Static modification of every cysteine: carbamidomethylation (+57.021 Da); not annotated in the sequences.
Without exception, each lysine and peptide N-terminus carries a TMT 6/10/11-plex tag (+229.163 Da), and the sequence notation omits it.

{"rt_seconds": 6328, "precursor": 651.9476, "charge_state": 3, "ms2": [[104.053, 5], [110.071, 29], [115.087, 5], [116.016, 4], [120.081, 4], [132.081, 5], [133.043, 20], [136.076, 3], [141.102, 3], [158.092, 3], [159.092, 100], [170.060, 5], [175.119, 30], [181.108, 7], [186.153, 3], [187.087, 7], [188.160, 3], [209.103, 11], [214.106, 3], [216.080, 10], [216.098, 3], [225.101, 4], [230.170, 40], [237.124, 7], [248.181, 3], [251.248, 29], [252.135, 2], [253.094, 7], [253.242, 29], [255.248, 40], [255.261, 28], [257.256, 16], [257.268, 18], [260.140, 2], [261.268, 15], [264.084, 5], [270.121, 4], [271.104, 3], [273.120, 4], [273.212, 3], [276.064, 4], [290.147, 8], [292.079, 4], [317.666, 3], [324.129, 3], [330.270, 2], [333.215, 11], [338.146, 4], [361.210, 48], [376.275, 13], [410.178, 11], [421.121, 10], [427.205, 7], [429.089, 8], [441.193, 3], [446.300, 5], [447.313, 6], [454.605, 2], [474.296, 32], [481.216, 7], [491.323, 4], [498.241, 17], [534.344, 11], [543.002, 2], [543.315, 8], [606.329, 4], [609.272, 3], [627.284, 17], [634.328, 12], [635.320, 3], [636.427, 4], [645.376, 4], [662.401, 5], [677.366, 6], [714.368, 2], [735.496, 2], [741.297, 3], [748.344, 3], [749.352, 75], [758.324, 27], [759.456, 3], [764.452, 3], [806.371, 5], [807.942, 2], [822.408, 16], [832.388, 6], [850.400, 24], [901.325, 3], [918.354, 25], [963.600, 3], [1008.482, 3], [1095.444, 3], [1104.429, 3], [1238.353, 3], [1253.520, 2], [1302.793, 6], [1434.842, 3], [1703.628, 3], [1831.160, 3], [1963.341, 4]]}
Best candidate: MLCDTWCMEAHDR
Chance of being right: 99%
Other candidates: nothing close
PTMs: only the fixed ones | Cleavages seen: 12 of 12 | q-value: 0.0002 | Neutral mass: 1952.821 Da
Ions assigned: imm M = 104.053, imm H = 110.071, imm C(cam) = 133.043, y1-NH3 = 158.092, imm W = 159.092, y1 = 175.119, internal AH-CO = 181.108, internal AH = 209.103, y3^2 = 214.106, cleaved tag = 230.170, internal HD = 253.094, internal CM-CO = 264.084, y2-NH3 = 273.120, internal CD = 276.064, y2 = 290.147, internal CM = 292.079, internal AHD = 324.129, a1 = 333.215, internal EAH = 338.146, b1 = 361.210, y3-NH3 = 410.178, internal CME = 421.121, y3 = 427.205, a2 = 446.300, b2 = 474.296, y4-NH3 = 481.216, y4 = 498.241, a3 = 606.329, y5-H2O = 609.272, y5 = 627.284, b3 = 634.328, y6-NH3 = 741.297, b4 = 749.352, y6 = 758.324, a5 = 822.408, b5-H2O = 832.388, b5 = 850.400, y7-NH3 = 901.325, y7 = 918.354, y8 = 1104.429

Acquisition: The sample analysed here came from Cyprinodon variegatus. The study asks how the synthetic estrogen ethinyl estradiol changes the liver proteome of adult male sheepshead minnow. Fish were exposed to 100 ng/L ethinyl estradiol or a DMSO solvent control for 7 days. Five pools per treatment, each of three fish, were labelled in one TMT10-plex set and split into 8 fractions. Sample conditions: run type: fraction series; material: liver; sex: male; TMT mix: 5 ethinyl estradiol 100 ng/L pools and 5 solvent control (DMSO) pools; time: 7 days exposure. The protein sample was treated with trypsin for digestion. The measurements were made on LTQ Orbitrap Elite.